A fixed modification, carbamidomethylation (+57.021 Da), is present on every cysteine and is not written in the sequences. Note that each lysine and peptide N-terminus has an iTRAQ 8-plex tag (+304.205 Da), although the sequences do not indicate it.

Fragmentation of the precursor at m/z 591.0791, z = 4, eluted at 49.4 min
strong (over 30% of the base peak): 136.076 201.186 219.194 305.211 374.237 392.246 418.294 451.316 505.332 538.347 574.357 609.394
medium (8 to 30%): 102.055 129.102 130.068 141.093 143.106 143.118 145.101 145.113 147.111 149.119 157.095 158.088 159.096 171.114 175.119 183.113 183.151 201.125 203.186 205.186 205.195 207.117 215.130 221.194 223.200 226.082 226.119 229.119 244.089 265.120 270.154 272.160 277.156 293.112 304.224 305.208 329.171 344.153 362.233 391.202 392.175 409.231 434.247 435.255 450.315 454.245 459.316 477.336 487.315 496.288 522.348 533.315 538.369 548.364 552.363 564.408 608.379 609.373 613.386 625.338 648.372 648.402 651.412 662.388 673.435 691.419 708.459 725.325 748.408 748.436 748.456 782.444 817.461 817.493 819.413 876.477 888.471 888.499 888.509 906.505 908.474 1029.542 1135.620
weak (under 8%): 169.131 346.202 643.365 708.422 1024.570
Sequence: SISVGSAVEYLNEVASK 99%
Elemental formula: C90[13C]14H173N25[15N]2O34 | Precursor error: -7.4 ppm | Matched intensity: 35% | Bond coverage: 9 of 16 | Protein's organism: Felis catus
Explained peaks:
102.06 immonium E
136.08 immonium Y
305.21 cleaved tag
391.20 internal YLN
392.25 b1
451.32 y1
477.34 a2
487.32 b2-H2O
505.33 b2
538.35 y2
574.36 b3-H2O
609.39 y3
691.42 b4
708.46 y4
748.46 b5
817.46 b6-H2O
876.48 y14-H2O 2+
888.51 b7-H2O
906.51 b7

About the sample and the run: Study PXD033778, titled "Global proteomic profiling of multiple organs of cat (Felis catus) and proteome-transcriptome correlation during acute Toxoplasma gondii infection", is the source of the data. The sample under study is from Felis catus. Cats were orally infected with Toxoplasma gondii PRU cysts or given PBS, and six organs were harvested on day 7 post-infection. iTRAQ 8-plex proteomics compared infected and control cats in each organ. The protein sample was treated with trypsin for digestion. These spectra were measured on TripleTOF 5600.